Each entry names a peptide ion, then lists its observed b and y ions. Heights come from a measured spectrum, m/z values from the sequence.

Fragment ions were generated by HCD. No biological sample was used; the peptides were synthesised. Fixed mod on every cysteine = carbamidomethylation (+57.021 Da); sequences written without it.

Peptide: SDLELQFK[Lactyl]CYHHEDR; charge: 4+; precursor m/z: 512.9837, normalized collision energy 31
(175.119,100%)[y1+]  (186.087,43%)[y4+++]
(203.066,10%)[b2+]  (290.146,16%)[y2+]
(316.150,11%)[b3+]  (406.177,10%)[y8+++]
(419.188,13%)[y3+]  (428.688,6%)[y6++]
(445.193,26%)[b4+]  (556.247,14%)[y4+]
(587.263,1%)[b13+++]  (693.306,5%)[y5+]
(856.370,12%)[y6+]

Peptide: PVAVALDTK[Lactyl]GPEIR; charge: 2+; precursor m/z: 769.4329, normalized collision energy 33
(175.119,100%)[y1+]  (197.128,54%)[b2+]
(268.166,75%)[b3+]  (288.203,43%)[y2+]
(367.234,13%)[b4+]  (438.271,6%)[b5+]
(571.320,15%)[y5+]  (771.436,7%)[y6+]
(872.484,49%)[y7+]  (987.511,17%)[y8+]
(1100.595,22%)[y9+]  (1171.632,39%)[y10+]
(1270.700,12%)[y11+]  (1341.737,28%)[y12+]

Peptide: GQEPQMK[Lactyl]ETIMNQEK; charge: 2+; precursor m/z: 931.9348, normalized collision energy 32
(147.113,46%)[y1+]  (186.087,100%)[b2+]
(276.155,25%)[y2+]  (315.130,65%)[b3+]
(404.214,8%)[y3+]  (412.183,10%)[b4+]
(436.203,4%)[b7++]  (518.257,71%)[y4+]
(540.241,17%)[b5+]  (649.297,38%)[y5+]
(762.381,16%)[y6+]  (774.873,37%)[y12++]
(863.429,41%)[y7+]  (871.398,24%)[b7+]
(992.472,15%)[y8+]  (1192.588,16%)[y9+]
(1323.628,23%)[y10+]  (1548.740,28%)[y12+]

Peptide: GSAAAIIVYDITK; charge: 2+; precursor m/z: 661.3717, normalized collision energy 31
(145.061,7%)[b2+]  (147.113,12%)[y1+]
(216.098,62%)[b3+]  (248.160,23%)[y2+]
(287.135,45%)[b4+]  (358.172,53%)[b5+]
(361.245,20%)[y3+]  (471.256,23%)[b6+]
(476.271,19%)[y4+]  (584.340,8%)[b7+]
(632.861,1%)[y12++]  (639.335,40%)[y5+]
(683.409,1%)[b8+]  (738.403,54%)[y6+]
(851.487,100%)[y7+]  (964.571,57%)[y8+]
(1035.609,34%)[y9+]  (1074.583,1%)[b11+]
(1106.646,8%)[y10+]  (1177.683,1%)[y11+]

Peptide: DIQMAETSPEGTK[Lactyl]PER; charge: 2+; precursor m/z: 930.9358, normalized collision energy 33
(175.119,81%)[y1+]  (229.118,25%)[b2+]
(357.177,85%)[b3+]  (401.214,81%)[y3+]
(488.217,17%)[b4+]  (559.254,17%)[b5+]
(985.495,100%)[y8+]  (1072.527,59%)[y9+]
(1173.575,64%)[y10+]  (1302.617,60%)[y11+]
(1373.654,52%)[y12+]  (1504.695,34%)[y13+]